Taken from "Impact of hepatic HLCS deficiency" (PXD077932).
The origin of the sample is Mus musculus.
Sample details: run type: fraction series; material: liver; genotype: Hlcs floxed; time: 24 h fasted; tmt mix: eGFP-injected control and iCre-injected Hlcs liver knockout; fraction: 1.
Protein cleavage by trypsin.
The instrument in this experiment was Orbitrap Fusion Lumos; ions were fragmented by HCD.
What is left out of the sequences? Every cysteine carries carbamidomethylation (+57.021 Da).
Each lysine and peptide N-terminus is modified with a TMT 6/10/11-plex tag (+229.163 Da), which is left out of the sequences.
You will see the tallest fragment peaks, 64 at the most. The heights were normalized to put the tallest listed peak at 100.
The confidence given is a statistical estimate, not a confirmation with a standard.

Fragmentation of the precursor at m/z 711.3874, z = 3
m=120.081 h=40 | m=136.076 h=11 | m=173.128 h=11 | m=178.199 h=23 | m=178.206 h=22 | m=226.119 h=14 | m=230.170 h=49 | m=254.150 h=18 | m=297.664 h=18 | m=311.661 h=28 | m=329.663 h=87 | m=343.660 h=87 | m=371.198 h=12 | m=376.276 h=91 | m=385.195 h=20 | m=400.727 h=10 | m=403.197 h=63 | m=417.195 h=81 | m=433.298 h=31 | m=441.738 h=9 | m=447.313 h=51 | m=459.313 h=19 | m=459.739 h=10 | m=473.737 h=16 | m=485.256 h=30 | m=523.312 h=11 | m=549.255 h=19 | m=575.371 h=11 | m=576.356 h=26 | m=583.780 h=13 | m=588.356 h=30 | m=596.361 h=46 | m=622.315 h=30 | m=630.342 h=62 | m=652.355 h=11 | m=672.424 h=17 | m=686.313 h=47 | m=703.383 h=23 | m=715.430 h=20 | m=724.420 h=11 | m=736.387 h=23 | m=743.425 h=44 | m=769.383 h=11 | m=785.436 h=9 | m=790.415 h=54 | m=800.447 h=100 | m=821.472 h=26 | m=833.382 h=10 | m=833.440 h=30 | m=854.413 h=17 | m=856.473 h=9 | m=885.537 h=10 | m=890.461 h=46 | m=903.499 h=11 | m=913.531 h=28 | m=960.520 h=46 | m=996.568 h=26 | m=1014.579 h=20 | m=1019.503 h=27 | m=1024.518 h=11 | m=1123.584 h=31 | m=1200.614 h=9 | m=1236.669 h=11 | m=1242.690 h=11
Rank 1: GAGTGGLGLTVEGPCEAK (very high, 99%)
Molecular formula: C85[13C]8H156N22[15N]2O30S; Theoretical neutral mass: 2131.1349 Da; Precursor mass error: +2.6 ppm; Cleavages seen: 12 of 17; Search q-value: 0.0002; Precursor neutral mass: 2131.140 Da; Stretches of unproven order: G1-G6
Peak labels: 376.276 y1 | 447.313 y2 | 576.356 y3 | 736.387 y4 | 833.440 y5 | 890.461 y6 | 1019.503 y7 | 630.342 b6 | 743.425 b7 | 800.447 b8 | 913.531 b9 | 1014.579 b10 | 1242.690 b12 | 996.568 b10-H2O | 715.430 a7 | 885.537 a9 | 230.170 cleaved tag
Probable co-eluting peptide: GM[Oxidation]DHFLYGLSDEM[Oxidation]K/3 at m/z 711.69, with 523.312 y2 | 549.255 b3 | 652.355 y3 | 686.313 b4 | 833.382 b5 | 854.413 y5 | 1024.518 y7